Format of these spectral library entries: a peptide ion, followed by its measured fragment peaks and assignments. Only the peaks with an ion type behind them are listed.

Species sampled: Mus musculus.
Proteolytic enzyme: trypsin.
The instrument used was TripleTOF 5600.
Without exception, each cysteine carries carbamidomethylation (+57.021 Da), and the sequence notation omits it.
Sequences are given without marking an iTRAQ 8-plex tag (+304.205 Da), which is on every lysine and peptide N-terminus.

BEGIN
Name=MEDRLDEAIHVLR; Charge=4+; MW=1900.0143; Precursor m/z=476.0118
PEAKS
110.072, 100 [immonium H]
158.093, 9 [y1-NH3+]
175.120, 41 [y1+]
271.180, 14 [y2-NH3+]
288.200, 17 [y2+]
387.272, 52 [y3+]
418.713, 8 [b4++]
436.259, 9 [b1+]
524.327, 37 [y4+]
597.284, 20 [b7++]
632.817, 12 [b8++]
637.424, 9 [y5+]
1064.539, 26 [b6+]
1264.593, 9 [b8+]
END
Confidence in the match: 99%

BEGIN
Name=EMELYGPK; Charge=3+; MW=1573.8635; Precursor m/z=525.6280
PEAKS
102.053, 7 [immonium E]
136.077, 63 [immonium Y]
305.212, 28 [intact tag]
406.260, 12 [a1+]
434.253, 100 [b1+]
451.317, 68 [y1+]
537.297, 8 [a2+]
548.365, 14 [y2+]
562.299, 9 [y7-H2O++]
565.289, 15 [b2+]
666.335, 12 [a3+]
694.331, 58 [b3+]
779.417, 7 [a4+]
807.414, 18 [b4+]
END
Confidence in the match: 99%

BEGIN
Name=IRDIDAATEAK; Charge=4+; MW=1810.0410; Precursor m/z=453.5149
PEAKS
305.211, 29 [intact tag]
345.215, 25 [b3++]
418.296, 30 [b1+]
451.315, 76 [y1+]
459.270, 100 [b5++]
494.786, 28 [b6++]
522.356, 31 [y2+]
557.373, 11 [b2-NH3+]
571.827, 23 [b8-H2O++]
633.399, 13 [y3-H2O+]
672.401, 20 [b3-NH3+]
917.548, 26 [b5+]
988.561, 22 [b6+]
1031.610, 12 [a7+]
1059.610, 32 [b7+]
END
Confidence in the match: 99%

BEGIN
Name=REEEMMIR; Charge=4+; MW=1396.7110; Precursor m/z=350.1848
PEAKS
102.055, 13 [immonium E]
104.054, 26 [immonium M]
175.120, 100 [y1+]
271.175, 13 [y2-NH3+]
288.205, 95 [y2+]
402.216, 11 [y3-NH3+]
416.217, 10 [b4-NH3++]
419.244, 85 [y3+]
461.310, 20 [b1+]
573.324, 25 [b2-NH3+]
590.355, 34 [b2+]
691.399, 55 [a3+]
719.397, 45 [b3+]
820.445, 78 [a4+]
848.445, 47 [b4+]
END
Confidence in the match: 99%

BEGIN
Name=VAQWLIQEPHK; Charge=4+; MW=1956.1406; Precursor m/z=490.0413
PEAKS
110.069, 31 [immonium H]
159.090, 76 [immonium W]
305.211, 35 [intact tag]
343.216, 24 [y3++]
376.280, 19 [a1+]
404.280, 100 [b1+]
447.323, 32 [a2+]
451.317, 74 [y1+]
475.313, 75 [b2+]
528.303, 15 [y6++]
575.368, 16 [a3+]
585.352, 14 [b3-H2O+]
588.376, 18 [y2+]
603.372, 34 [b3+]
668.893, 22 [y8-H2O++]
685.434, 63 [y3+]
924.518, 18 [y5-H2O+]
END
Confidence in the match: 99%